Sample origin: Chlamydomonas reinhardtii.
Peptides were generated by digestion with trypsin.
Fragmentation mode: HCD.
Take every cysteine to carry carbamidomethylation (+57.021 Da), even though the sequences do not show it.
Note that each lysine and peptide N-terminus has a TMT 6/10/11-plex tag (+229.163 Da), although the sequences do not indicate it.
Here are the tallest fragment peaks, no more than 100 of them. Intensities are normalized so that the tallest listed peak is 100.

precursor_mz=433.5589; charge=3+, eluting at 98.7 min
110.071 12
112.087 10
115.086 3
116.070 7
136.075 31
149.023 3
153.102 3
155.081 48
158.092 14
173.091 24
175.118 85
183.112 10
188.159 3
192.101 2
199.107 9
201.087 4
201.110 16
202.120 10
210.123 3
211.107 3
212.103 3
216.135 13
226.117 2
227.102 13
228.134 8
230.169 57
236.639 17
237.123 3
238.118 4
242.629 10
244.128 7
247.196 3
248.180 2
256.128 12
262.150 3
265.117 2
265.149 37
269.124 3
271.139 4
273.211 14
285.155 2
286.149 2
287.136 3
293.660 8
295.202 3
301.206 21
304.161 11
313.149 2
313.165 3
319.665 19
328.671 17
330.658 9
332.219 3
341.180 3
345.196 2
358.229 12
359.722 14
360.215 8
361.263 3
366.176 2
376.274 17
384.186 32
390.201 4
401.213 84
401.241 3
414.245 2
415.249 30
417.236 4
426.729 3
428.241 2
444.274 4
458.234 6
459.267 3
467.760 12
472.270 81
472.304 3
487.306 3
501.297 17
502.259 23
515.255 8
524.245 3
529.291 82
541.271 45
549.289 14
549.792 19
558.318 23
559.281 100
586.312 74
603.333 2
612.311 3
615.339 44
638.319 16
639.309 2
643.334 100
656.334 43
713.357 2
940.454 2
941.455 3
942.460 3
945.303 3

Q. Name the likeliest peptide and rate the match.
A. AGGGGGGPGTPER
Confidence: secure, 99%

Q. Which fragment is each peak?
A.
m/z 175.118: y1
m/z 304.161: y2
m/z 401.213: y3
m/z 201.110: y3++
m/z 502.259: y4
m/z 559.281: y5
m/z 656.334: y6
m/z 328.671: y6++
m/z 713.357: y7
m/z 301.206: b1
m/z 358.229: b2
m/z 415.249: b3
m/z 472.270: b4
m/z 529.291: b5
m/z 586.312: b6
m/z 643.334: b7
m/z 158.092: y1-NH3
m/z 286.149: y2-H2O
m/z 287.136: y2-NH3
m/z 384.186: y3-NH3
m/z 242.629: y4-H2O++
m/z 541.271: y5-H2O
m/z 271.139: y5-H2O++
m/z 638.319: y6-H2O
m/z 639.309: y6-NH3
m/z 319.665: y6-H2O++
m/z 273.211: a1
m/z 444.274: a4
m/z 501.297: a5
m/z 558.318: a6
m/z 615.339: a7
m/z 155.081: internal GP
m/z 199.107: internal TP
m/z 212.103: internal GGP
m/z 227.102: internal PE
m/z 238.118: internal PGT-H2O
m/z 256.128: internal PGT
m/z 269.124: internal GGGP
m/z 313.149: internal GPGT
m/z 112.087: Imm-R-NH3
m/z 230.169: cleaved tag

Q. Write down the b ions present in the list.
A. b1, b2, b3, b4, b5, b6 and b7.

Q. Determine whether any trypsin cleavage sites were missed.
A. No.

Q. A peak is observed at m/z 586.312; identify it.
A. Peak at m/z 586.312, assigned b6: the first 6 residues (AGGGGG), charge 1+.

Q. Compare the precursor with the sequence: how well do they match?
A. Calculation gives m/z 433.5599, hence an error of -2.2 ppm.